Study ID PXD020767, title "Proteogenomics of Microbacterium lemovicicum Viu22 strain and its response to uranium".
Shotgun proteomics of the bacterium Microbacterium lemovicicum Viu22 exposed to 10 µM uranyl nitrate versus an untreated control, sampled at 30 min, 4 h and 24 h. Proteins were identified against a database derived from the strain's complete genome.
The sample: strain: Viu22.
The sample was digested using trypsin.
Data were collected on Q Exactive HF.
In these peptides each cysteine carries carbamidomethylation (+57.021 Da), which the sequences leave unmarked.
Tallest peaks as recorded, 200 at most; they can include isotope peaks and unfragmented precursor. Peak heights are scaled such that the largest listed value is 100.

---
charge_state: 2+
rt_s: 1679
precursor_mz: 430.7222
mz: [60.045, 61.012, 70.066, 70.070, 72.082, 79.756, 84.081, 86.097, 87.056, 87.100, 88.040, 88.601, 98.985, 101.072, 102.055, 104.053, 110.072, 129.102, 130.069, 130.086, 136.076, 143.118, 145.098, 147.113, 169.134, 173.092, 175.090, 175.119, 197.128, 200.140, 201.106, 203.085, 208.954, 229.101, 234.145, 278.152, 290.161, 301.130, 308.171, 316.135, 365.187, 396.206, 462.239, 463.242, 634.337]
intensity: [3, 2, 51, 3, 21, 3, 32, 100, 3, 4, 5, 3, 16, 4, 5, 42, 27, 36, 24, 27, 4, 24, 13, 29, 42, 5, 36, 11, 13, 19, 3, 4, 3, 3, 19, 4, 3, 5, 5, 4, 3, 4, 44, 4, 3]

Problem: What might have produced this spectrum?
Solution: MAPVPMSK
Confidence: 0.98

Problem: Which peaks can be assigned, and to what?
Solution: y1 147.113, y2 234.145, y3 365.187, y4 462.239, b2 203.085, y1-H2O 129.102, y1-NH3 130.086, a2 175.090, internal PMS 316.135, immonium S 60.045, immonium P 70.066, immonium V 72.082, immonium K-NH3 84.081, immonium M 104.053, y4+i 463.242

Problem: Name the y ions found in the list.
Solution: y1, y2, y3 and y4.

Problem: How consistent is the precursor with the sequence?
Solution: The mass error is +0.3 ppm, as the calculated m/z is 430.7221.